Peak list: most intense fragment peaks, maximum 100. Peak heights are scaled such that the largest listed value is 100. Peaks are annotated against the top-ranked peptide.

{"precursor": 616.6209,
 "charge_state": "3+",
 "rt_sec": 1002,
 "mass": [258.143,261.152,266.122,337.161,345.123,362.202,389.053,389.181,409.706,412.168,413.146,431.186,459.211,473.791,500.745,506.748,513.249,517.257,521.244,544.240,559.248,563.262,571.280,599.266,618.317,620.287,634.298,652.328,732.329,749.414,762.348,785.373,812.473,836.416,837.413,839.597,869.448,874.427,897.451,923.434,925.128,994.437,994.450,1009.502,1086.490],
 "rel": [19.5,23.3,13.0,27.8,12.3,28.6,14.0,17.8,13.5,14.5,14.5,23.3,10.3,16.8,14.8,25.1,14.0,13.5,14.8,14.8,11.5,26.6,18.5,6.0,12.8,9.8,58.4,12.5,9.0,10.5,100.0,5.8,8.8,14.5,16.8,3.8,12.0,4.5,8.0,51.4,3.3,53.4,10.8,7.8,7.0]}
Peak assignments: {"362.202": "y_3 +SQK", "836.416": "y_9", "923.434": "y_10 +S", "1086.490": "y_11 +Y", "563.262": "b_5", "634.298": "b_6 +A", "762.348": "b_7 +Q", "258.143": "y_2-NH3", "409.706": "y_9-H2O++", "599.266": "y_12-NH3++", "994.437": "b_9-H2O"}
Proposed peptides:
  RSFDGAQYSSGSGVSSQK: 90%
Modified residues: none; Chemical formula: C76H118N24O30; Matched intensity: 46%; Backbone bonds with an ion: 6 of 17; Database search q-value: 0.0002; Order taken from the database: R1-G5, S10-S15, S16-K18

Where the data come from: Organism(s): Flavobacterium johnsoniae. The sample: medium: CYE medium. Proteins were proteolysed with trypsin. Spectrometer: timsTOF Pro.